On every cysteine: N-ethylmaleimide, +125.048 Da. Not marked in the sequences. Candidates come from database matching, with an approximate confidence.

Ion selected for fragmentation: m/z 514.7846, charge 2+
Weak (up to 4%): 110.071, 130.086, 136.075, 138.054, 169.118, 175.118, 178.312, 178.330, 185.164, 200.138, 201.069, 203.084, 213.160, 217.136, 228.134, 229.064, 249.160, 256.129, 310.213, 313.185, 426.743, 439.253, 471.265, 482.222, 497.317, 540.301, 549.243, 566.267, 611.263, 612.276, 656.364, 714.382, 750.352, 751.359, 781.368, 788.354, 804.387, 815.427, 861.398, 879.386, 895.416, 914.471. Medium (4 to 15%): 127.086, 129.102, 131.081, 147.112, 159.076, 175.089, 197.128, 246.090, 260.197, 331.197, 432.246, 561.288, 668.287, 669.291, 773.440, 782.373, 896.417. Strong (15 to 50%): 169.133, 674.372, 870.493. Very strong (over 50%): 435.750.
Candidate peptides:
1. SAPVLETPSK, 0.99
Formula: C45H77N11O16 | Error: -0.3 ppm | Matched intensity: 72% | Backbone bonds with an ion: 8 of 9 | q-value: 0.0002 | Cleavage: one end was not made by the enzyme
Peak assignments:
147.112 → y(1)
331.197 → y(3)
432.246 → y(4)
561.288 → y(5)
674.372 → y(6)
773.440 → y(7)
870.493 → y(8)
435.750 → y(8)^2+
471.265 → y(9)^2+
159.076 → b(2)
256.129 → b(3)
129.102 → y(1)-18
130.086 → y(1)-17
313.185 → y(3)-18
656.364 → y(6)-18
426.743 → y(8)-18^2+
131.081 → a(2)
228.134 → a(3)
169.133 → internal-PV-28
185.164 → internal-VL-28
197.128 → internal-PV
213.160 → internal-VL
310.213 → internal-PVL
439.253 → internal-PVLE
540.301 → internal-PVLET

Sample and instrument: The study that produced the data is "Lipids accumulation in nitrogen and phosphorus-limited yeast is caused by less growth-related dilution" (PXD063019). The study's record names Yarrowia lipolytica and Rhodotorula toruloides. Sample conditions: strain: IFO0880; material: cells; method: label-free data-dependent acquisition, Orbitrap Fusion Lumos. Proteins were cut into peptides with trypsin. Which fragmentation method? HCD.